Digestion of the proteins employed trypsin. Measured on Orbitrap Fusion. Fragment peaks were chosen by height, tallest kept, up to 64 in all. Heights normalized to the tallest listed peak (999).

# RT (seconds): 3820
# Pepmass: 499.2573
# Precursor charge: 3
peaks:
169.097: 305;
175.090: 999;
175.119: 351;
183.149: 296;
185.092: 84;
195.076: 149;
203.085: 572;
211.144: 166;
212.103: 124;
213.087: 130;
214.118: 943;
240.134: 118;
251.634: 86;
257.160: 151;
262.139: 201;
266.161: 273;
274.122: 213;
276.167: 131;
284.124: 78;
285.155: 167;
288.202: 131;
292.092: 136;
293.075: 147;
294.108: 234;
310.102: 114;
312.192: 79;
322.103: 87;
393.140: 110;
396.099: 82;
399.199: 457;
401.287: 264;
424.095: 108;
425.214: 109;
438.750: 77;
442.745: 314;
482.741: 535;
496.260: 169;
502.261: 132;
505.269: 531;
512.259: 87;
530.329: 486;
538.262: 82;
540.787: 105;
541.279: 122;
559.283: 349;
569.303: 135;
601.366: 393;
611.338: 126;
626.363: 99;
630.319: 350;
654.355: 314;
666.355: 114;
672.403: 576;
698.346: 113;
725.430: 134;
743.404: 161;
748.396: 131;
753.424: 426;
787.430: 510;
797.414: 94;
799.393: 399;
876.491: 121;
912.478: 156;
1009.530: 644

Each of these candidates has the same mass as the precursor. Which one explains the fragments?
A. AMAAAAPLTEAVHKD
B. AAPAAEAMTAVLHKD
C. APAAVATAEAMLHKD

A, AMAAAAPLTEAVHKD. How many b and y ions match? 12 for A, 3 for B and 4 for C.

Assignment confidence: 0.99
Annotated peaks: {"a(2)": 175.090, "internal AAA": 214.118, "y(9)": 1009.530, "b(2)": 203.085, "y(9)^2+": 505.269, "y(3)": 399.199, "y(7)": 799.393, "b(3)": 274.122, "y(2)": 262.139, "y(9)-18^2+": 496.260, "y(5)^2+": 285.155, "y(8)": 912.478, "y(5)": 569.303, "internal PLTEAV": 611.338, "internal AAP": 240.134, "y(6)": 698.346, "y(10)^2+": 540.787, "internal PLT": 312.192}